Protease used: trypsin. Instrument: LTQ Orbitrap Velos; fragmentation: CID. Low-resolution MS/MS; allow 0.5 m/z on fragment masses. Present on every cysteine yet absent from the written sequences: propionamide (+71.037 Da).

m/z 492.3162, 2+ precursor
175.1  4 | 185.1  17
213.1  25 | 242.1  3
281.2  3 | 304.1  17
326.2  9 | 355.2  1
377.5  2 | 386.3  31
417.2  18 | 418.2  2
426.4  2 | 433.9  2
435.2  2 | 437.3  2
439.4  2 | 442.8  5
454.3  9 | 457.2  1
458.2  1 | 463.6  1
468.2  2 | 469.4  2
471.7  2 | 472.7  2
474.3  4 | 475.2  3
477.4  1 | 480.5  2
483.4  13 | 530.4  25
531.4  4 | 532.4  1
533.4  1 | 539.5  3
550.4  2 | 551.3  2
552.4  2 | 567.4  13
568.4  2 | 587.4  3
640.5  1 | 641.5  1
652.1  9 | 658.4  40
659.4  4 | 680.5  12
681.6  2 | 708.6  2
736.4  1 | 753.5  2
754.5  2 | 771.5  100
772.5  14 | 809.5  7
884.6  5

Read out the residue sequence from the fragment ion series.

The precursor ion at m/z 492.3162 carries charge 2+, so its neutral mass is 982.618 Da.

Starting from water plus a proton (19.018), the y series reads from the C-terminus:
y1 175.1: +156.1 = R
y2 304.1: +129.0 = E
y3 417.2: +113.1 = L/I
y4 530.4: +113.2 = L/I
y5 658.4: +128.0 = K/Q
y6 771.5: +113.1 = L/I
y7 884.6: +113.1 = L/I
The whole peptide (MH+) lies 99.0 above the last y ion, matching V

The b series goes from the N-terminus, and its starting value is a proton (1.007):
b2 213.1: +212.1 = a gap that fits D + P, or L/I + V (order open)
b3 326.2: +113.1 = L/I
b4 454.3: +128.1 = K/Q
b5 567.4: +113.1 = L/I
b6 680.5: +113.1 = L/I
b7 809.5: +129.0 = E
MH+ less water exceeds the last b ion by 156.1, corresponding to R

Answer: the peptide is VLLQLLER, with calculated mass 982.618 Da. The masses do not tell L from I or K from Q, so that choice is not read from the ladders.

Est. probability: 0.99
Annotated peaks: 175.1 -> y_1, 185.1 -> a_2, 213.1 -> b_2, 304.1 -> y_2, 326.2 -> b_3, 386.3 -> y_6^2, 417.2 -> y_3, 418.2 -> y_3 13C, 437.3 -> b_4-NH3, 442.8 -> y_7^2, 454.3 -> b_4, 483.4 -> parent-H2O^2, 530.4 -> y_4, 531.4 -> y_4 13C, 550.4 -> b_5-NH3, 567.4 -> b_5, 568.4 -> b_5 13C, 658.4 -> y_5, 659.4 -> y_5 13C, 680.5 -> b_6, 681.6 -> b_6 13C, 771.5 -> y_6, 772.5 -> y_6 13C, 809.5 -> b_7, 884.6 -> y_7